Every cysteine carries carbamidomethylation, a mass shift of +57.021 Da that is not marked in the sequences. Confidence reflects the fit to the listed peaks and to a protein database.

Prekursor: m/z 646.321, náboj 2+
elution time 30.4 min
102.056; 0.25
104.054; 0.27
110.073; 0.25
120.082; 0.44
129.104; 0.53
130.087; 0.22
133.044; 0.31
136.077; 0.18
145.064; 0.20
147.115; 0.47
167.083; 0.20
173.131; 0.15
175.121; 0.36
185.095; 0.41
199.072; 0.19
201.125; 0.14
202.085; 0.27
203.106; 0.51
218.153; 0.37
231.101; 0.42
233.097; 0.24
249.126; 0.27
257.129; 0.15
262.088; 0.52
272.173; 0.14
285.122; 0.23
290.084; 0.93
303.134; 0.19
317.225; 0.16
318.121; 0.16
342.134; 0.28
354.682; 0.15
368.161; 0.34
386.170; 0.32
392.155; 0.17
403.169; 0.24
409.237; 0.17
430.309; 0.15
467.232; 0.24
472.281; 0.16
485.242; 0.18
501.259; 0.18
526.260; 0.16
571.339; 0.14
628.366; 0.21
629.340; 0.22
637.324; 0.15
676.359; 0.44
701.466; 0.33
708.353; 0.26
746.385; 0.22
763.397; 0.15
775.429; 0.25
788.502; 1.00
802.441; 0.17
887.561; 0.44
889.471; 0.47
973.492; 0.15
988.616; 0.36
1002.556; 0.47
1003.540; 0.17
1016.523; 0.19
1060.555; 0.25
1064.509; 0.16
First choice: CELNVTEDALK 98%
Mods: only the fixed ones
Elemental formula: C53H90N14O21S
Matched intensity: 28%
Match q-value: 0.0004
Protein's organism: Homo sapiens
Observed mass: 1290.627 Da
Order not shown by the fragments: C1-E2, T6-L10
Peaks accounted for:
immonium E 102.06
y1-H2O+ 129.10
y1-NH3+ 130.09
a1+ 133.04
y1+ 147.12
a2+ 262.09
b2+ 290.08
b3+ 403.17
y6+ 676.36
y7+ 775.43
y8+ 889.47
y9+ 1002.56

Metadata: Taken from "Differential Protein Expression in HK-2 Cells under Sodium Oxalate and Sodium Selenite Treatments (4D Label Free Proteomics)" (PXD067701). The specimen is from Homo sapiens. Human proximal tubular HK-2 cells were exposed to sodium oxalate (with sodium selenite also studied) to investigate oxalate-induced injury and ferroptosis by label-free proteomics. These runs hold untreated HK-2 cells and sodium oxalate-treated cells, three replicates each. Sample conditions: strain: HK-2; material: cells. Peptides were generated by digestion with trypsin. Fragmentation by HCD; spectra measured on Q Exactive.